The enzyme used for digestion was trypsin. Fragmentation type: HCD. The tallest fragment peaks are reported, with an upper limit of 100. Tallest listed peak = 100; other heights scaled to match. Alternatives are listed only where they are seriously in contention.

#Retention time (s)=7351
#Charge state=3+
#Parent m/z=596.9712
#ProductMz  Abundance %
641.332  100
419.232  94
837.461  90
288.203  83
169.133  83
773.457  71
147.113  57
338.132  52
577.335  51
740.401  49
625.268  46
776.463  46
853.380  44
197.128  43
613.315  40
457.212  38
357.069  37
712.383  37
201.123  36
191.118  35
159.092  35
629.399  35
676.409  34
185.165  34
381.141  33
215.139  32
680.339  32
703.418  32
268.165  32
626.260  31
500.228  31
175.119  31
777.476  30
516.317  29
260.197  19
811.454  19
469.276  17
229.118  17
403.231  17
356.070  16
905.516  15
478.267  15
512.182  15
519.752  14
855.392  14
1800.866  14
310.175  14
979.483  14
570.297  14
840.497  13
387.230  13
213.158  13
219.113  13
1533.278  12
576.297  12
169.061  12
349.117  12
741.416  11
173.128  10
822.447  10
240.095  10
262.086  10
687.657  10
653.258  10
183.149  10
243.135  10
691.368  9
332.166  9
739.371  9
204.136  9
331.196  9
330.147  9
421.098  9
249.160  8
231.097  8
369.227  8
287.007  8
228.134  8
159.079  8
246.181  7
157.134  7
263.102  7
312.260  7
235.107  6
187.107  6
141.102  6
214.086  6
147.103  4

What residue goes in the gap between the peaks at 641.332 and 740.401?
The gap comes to 99.069. The residue that fits is valine (V), residue mass 99.068.

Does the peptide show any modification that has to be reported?
Yes, report oxidation on M3 and oxidation on M13.

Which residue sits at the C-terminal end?
K, lysine.

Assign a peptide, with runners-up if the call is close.
ISM(ox)NYLDVPVALM(ox)YK
ID confidence: 0.99
Could also be: none

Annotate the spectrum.
147.11 y_1, 310.18 y_2, 457.21 y_3, 570.30 y_4, 641.33 y_5, 740.40 y_6, 837.46 y_7, 419.23 y_7++, 201.12 b_2, 625.27 b_5, 853.38 b_7, 577.34 y_5-CH4SO, 773.46 y_7-CH4SO, 387.23 y_7-CH4SO++, 330.15 b_3-H2O, 173.13 a_2, 268.17 int(PVA), 332.17 int(ALM(ox)), 349.12 int(SM(ox)N), 512.18 int(SM(ox)NY)
Looks chimeric with: EGTEFLLDIR, charge 2, m/z 596.81; its peaks: 175.12 y_1, 288.20 y_2, 403.23 y_3, 516.32 y_4, 629.40 y_5, 776.46 y_6, 905.52 y_7